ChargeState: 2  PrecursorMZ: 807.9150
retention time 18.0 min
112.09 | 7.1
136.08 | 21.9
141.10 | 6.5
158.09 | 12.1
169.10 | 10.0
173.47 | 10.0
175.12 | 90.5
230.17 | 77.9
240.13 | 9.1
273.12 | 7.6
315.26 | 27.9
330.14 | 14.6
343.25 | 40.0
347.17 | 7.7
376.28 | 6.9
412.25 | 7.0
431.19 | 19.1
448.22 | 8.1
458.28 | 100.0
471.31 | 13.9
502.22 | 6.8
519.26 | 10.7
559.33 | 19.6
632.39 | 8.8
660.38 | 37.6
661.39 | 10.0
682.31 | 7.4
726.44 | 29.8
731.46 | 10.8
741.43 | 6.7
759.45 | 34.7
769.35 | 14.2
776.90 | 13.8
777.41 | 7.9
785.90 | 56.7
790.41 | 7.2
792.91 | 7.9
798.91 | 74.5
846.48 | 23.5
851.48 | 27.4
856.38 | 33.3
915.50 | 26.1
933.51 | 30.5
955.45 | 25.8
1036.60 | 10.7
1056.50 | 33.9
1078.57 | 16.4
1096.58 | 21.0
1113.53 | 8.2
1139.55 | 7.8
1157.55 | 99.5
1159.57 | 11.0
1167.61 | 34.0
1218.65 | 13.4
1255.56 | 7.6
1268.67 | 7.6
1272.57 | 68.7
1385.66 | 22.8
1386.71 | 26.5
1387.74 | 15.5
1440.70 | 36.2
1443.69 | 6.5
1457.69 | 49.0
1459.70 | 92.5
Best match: [TMT6plex]-LDTTVSSYATGDR
Reliability: 99%
Mods: a TMT 6/10/11-plex tag on the N-terminus
Formula: C65[13C]4H112N17[15N]O26
Observed mass: 1613.815 Da
Residues the ladder does not order: G11-D12
Identified fragments: [(458.28, "b2"), (1157.55, "y11"), (175.12, "y1"), (230.17, "intact tag"), (798.91, "prec-H2O²⁺"), (1272.57, "y12"), (343.25, "b1"), (660.38, "b4"), (1440.70, "b12"), (759.45, "b5"), (1167.61, "b9"), (1056.50, "y10"), (856.38, "y8"), (933.51, "b7"), (315.26, "a1"), (915.50, "b7-H2O"), (955.45, "y9"), (846.48, "b6"), (136.08, "immonium Y"), (1096.58, "b8"), (559.33, "b3"), (431.19, "y4-NH3"), (1078.57, "b8-H2O"), (330.14, "y3-NH3"), (769.35, "y7"), (158.09, "y1-NH3"), (519.26, "y5"), (632.39, "a4"), (448.22, "y4"), (1139.55, "y11-H2O"), (347.17, "y3"), (1268.67, "b10"), (273.12, "y2-NH3"), (682.31, "y6"), (112.09, "immonium R-NH3"), (502.22, "y5-NH3"), (741.43, "b5-H2O")]

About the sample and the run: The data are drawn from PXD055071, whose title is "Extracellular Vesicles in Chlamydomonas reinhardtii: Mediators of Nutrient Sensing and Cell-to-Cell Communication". Biological source: Chlamydomonas reinhardtii. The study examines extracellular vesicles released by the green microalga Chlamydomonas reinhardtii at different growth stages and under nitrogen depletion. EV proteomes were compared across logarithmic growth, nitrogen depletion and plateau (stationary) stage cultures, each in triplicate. Sample conditions: material: extracellular vesicles from culture medium. Digestion protease: trypsin. Spectra were recorded on Orbitrap Fusion using HCD fragmentation.